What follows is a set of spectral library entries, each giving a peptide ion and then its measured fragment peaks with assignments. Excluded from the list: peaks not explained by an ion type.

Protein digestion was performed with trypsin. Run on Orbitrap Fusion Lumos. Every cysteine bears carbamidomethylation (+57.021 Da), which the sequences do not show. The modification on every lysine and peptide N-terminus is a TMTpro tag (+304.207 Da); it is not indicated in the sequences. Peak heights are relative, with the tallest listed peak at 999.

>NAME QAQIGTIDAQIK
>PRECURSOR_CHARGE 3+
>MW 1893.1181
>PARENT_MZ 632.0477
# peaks
mz 305.214 abund 299 tag ion
mz 433.273 abund 153 b1
mz 451.320 abund 999 y1
mz 504.311 abund 156 b2
mz 564.404 abund 382 y2
mz 692.461 abund 109 y3
mz 745.450 abund 274 b4
mz 802.475 abund 94 b5
mz 860.517 abund 296 y5-H2O
mz 878.529 abund 116 y5
mz 885.511 abund 181 b6-H2O
mz 903.526 abund 155 b6
Posterior probability: 99%

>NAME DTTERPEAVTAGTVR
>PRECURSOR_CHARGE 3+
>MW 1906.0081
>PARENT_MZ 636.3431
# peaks
mz 175.118 abund 487 y1
mz 305.213 abund 146 tag ion
mz 420.240 abund 215 b1
mz 454.241 abund 303 b5^2
mz 503.293 abund 161 y5
mz 570.310 abund 151 y11-NH3^2
mz 578.820 abund 325 y11^2
mz 604.334 abund 215 y6
mz 652.339 abund 160 b9^2
mz 702.861 abund 180 b10^2
mz 703.406 abund 152 y7
mz 738.382 abund 326 b11^2
mz 744.393 abund 999 y14^2
mz 766.892 abund 244 b12^2
mz 774.441 abund 302 y8
mz 817.416 abund 365 b13^2
mz 1000.545 abund 871 y10
Posterior probability: 99%

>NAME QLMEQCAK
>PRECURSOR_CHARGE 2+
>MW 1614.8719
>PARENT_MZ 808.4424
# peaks
mz 305.214 abund 214 tag ion
mz 405.276 abund 191 a1
mz 433.273 abund 999 b1
mz 451.320 abund 465 y1
mz 518.362 abund 199 a2
mz 522.357 abund 332 y2
mz 546.357 abund 701 b2
mz 649.404 abund 75 a3
mz 677.397 abund 584 b3
mz 682.388 abund 450 y3
mz 778.441 abund 91 a4
mz 793.418 abund 131 y4-NH3
mz 799.440 abund 58 precursor-H2O^2
mz 799.927 abund 194 precursor-NH3^2
mz 806.439 abund 641 b4
mz 810.446 abund 476 y4
mz 906.499 abund 70 a5
mz 921.472 abund 68 y5-H2O
mz 934.496 abund 467 b5
mz 939.488 abund 358 y5
mz 1066.528 abund 102 a6
mz 1070.527 abund 379 y6
mz 1094.526 abund 285 b6
mz 1137.566 abund 53 a7
mz 1165.563 abund 268 b7
mz 1183.607 abund 541 y7
Posterior probability: 99%

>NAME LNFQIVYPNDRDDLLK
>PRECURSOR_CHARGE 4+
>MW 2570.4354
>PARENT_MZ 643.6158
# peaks
mz 120.080 abund 525 imm(F)
mz 276.134 abund 84 internal FQ
mz 305.213 abund 179 tag ion
mz 418.297 abund 248 b1
mz 451.319 abund 751 y1
mz 532.340 abund 999 b2
mz 564.403 abund 668 y2
mz 651.413 abund 84 a3
mz 677.486 abund 66 y3
mz 679.410 abund 306 b3
mz 695.384 abund 798 y9^2
mz 713.281 abund 76 internal PNDRDD
mz 776.916 abund 488 y10^2
mz 779.469 abund 72 a4
mz 807.466 abund 726 b4
mz 826.449 abund 344 y11^2
mz 882.990 abund 161 y12^2
mz 920.551 abund 166 b5
mz 1019.620 abund 67 b6
mz 1491.764 abund 70 b10-NH3
Posterior probability: 99%

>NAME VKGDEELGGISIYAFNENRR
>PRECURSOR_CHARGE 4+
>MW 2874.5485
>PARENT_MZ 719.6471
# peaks
mz 175.118 abund 296 y1
mz 223.135 abund 148 y3^2
mz 305.214 abund 120 tag ion
mz 376.287 abund 93 a1
mz 404.282 abund 311 b1
mz 418.212 abund 62 y6^2
mz 418.796 abund 132 b2^2
mz 428.238 abund 54 y3-NH3
mz 445.263 abund 112 y3
mz 453.730 abund 115 y7^2
mz 504.820 abund 636 b4^2
mz 535.261 abund 95 y8^2
mz 569.341 abund 249 b5^2
mz 633.862 abund 688 b6^2
mz 671.321 abund 193 y5-NH3
mz 690.408 abund 407 b7^2
mz 715.393 abund 345 precursor-NH3^4
mz 715.641 abund 193 precursor-NH3^4 isotope
mz 747.426 abund 999 b9^2
mz 803.968 abund 349 b10^2
mz 805.424 abund 403 y14^2
mz 838.477 abund 546 b11-H2O^2
mz 847.488 abund 491 b11^2
mz 889.424 abund 423 y7-NH3
mz 1020.492 abund 193 y18^2
mz 1020.986 abund 277 y18^2 isotope
mz 1052.488 abund 451 y8-NH3
mz 1069.516 abund 197 y8
mz 1165.567 abund 129 y9-NH3
mz 1479.731 abund 127 y13-NH3
Posterior probability: 99%

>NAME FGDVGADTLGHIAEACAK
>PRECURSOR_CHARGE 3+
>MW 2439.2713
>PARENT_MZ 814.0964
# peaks
mz 110.071 abund 739 imm(H)
mz 167.092 abund 130 internal GH-CO
mz 195.087 abund 87 internal GH
mz 223.155 abund 83 internal HI-CO
mz 251.150 abund 50 internal HI
mz 305.213 abund 105 tag ion
mz 308.171 abund 106 internal LGH
mz 424.289 abund 45 a1
mz 451.319 abund 377 y1
mz 452.282 abund 116 b1
mz 522.356 abund 268 y2
mz 624.331 abund 428 b3
mz 682.386 abund 414 y3
mz 687.851 abund 620 b11^2
mz 723.398 abund 235 b4
mz 744.392 abund 258 b12^2
mz 753.424 abund 442 y4
mz 779.910 abund 169 b13^2
mz 780.416 abund 369 b5
mz 844.432 abund 143 b14^2
mz 851.455 abund 149 b6
mz 864.456 abund 60 y5-H2O
mz 882.465 abund 342 y5
mz 908.980 abund 44 y15^2
mz 935.495 abund 35 y6-H2O
mz 953.502 abund 999 y6
mz 966.483 abund 368 b7
mz 1049.517 abund 109 b8-H2O
mz 1066.588 abund 321 y7
mz 1067.525 abund 235 b8
mz 1162.604 abund 55 b9-H2O
mz 1180.615 abund 189 b9
mz 1203.644 abund 46 y8
mz 1219.623 abund 39 b10-H2O
mz 1237.636 abund 803 b10
mz 1260.664 abund 89 y9
Posterior probability: 99%